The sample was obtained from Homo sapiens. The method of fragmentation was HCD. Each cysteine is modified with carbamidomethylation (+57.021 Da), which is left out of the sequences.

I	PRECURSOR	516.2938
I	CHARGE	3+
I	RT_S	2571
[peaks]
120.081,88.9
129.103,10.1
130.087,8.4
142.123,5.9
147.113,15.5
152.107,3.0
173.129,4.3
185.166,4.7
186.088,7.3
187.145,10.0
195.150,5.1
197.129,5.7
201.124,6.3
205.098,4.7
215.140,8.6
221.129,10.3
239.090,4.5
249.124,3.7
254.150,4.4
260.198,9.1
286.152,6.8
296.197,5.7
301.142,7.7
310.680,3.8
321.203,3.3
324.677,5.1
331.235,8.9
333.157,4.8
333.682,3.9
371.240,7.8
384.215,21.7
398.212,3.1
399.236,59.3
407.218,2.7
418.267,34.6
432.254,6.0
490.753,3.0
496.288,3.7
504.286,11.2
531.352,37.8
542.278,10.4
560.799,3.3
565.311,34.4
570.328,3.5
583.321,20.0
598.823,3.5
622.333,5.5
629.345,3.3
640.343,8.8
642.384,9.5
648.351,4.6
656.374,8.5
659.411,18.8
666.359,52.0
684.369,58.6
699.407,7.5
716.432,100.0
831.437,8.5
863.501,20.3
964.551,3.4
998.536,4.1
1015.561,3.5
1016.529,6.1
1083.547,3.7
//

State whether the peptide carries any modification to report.
The answer is no.

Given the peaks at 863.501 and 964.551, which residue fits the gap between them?
A residue mass of 101.048, that of threonine (T), matches the observed gap of 101.050.

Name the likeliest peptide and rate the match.
#1 RELPSTFGQLSALK (prob. 99%)

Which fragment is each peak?
y1 = 147.113; y2 = 260.198; y3 = 331.235; y4 = 418.267; y5 = 531.352; y6 = 659.411; y7 = 716.432; y8 = 863.501; y8^2 = 432.254; y9 = 964.551; b2 = 286.152; b3 = 399.236; b4 = 496.288; b5 = 583.321; b6 = 684.369; b7 = 831.437; b10^2 = 565.311; y1-18 = 129.103; y1-17 = 130.087; y4-17^2 = 201.124; y6-17 = 642.384; y6-18^2 = 321.203; y7-17 = 699.407; b6-18 = 666.359; b6-18^2 = 333.682; b7-18^2 = 407.218; a3 = 371.240; a6 = 656.374; internal GQ = 186.088; internal FG = 205.098; internal TF-28 = 221.129; internal TF = 249.124; internal FGQ = 333.157; imm(F) = 120.081